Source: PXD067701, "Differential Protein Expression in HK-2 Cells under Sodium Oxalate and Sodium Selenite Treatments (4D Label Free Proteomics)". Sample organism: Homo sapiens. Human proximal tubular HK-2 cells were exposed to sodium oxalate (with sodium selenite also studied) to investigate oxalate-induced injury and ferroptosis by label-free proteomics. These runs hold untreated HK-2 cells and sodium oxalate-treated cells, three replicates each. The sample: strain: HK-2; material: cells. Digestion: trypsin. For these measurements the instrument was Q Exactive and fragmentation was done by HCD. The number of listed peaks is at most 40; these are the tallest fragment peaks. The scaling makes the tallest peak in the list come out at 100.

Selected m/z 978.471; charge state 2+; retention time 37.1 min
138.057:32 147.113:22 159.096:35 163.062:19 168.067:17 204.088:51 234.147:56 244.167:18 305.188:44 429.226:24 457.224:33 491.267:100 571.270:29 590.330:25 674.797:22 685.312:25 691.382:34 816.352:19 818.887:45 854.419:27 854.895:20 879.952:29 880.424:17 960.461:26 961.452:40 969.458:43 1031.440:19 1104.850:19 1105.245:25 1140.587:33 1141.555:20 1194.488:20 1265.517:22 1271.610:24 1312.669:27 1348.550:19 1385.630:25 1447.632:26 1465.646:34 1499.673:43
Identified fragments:
ion	m/z
y4	491.27
y2	234.15
y14 2+	818.89
y3	305.19
precursor-H2O 2+	969.46
y13	1499.67
Imm-W	159.10
y6	691.38
b13	1465.65
y10	1140.59
b4	457.22
b5	571.27
y15 2+	854.42
b13-H2O	1447.63
y5	590.33
b6	685.31
y12	1385.63
y11	1271.61
a4	429.23
b11	1265.52
y1	147.11
b12-H2O 2+	674.80
b10	1194.49
b12-H2O	1348.55
b7	816.35
b9	1031.44
Interpretation: FTAHNNMTNYATVWASK
Certainty: firm
Formula: C87H126N24O26S
Share of listed intensity explained: 70%
Bond coverage: 14 of 16
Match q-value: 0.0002
Source protein: ATP-dependent RNA helicase A (DHX9, Q08211)
Protein positions: 739-755
Measured neutral mass: 1954.927 Da
Cleavage: one end was not made by the enzyme
Residues whose order the peaks leave open: F1-T2, T8-N9